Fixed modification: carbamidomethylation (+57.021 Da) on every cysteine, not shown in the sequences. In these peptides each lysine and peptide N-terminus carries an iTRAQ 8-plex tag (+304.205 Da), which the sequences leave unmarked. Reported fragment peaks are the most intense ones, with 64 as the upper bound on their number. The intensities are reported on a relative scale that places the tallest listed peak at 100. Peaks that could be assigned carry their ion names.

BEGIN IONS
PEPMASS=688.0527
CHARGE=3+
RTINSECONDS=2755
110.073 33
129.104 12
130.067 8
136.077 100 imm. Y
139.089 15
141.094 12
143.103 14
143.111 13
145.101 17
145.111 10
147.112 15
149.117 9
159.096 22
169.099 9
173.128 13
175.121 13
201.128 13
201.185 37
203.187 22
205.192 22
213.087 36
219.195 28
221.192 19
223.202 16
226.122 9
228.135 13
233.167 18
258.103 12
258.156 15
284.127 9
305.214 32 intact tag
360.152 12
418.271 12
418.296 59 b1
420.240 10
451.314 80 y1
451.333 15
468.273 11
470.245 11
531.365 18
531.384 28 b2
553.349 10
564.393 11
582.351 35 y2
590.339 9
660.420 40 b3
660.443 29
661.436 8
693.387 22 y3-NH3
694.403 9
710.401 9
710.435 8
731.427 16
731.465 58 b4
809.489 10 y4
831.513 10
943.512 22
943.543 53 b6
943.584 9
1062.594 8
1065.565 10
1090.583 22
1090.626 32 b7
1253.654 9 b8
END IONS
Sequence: ILEAPDFYVQMK, probability 0.99
Molecular formula: C82[13C]14H152N20[15N]2O25S
Theoretical neutral mass: 2061.1430 Da
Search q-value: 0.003
Measured neutral mass: 2061.136 Da

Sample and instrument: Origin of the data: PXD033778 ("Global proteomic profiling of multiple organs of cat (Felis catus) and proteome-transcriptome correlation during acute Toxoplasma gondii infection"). Organism(s): Felis catus. Conditions of this sample: time: 7 days post-infection. Protein cleavage by trypsin. MS instrument: TripleTOF 5600.